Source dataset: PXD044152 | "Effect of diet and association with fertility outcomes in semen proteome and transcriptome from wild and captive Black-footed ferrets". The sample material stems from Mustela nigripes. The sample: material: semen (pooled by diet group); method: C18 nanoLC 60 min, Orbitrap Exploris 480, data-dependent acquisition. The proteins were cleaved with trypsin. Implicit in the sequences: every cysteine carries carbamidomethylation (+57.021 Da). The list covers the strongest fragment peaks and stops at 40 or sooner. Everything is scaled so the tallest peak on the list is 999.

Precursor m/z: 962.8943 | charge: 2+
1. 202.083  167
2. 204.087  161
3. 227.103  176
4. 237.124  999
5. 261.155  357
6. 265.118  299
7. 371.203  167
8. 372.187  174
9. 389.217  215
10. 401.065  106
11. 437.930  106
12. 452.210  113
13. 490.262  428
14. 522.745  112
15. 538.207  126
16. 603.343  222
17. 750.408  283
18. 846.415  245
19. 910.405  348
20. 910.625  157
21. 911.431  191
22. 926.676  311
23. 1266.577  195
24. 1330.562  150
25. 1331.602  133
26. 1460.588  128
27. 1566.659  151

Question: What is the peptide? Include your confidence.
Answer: {"TYSNECM[+15.9949]LCM[+15.9949]LTQNK": "99%"}

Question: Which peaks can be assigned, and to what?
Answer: {"237.124": "a(2)", "490.262": "y(4)", "261.155": "y(2)", "910.405": "y(7)", "265.118": "b(2)", "846.415": "y(7)-CH4SO", "603.343": "y(5)", "389.217": "y(3)", "372.187": "y(3)-NH3", "371.203": "y(3)-H2O", "202.083": "int SN", "1330.562": "y(10)"}

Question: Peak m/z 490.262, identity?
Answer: m/z 490.262 represents y(4), namely the last 4 residues (TQNK), charge 1+.

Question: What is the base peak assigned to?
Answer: m/z 237.124 corresponds to a(2), i.e. the first 2 residues (TY), charge 1+, minus CO.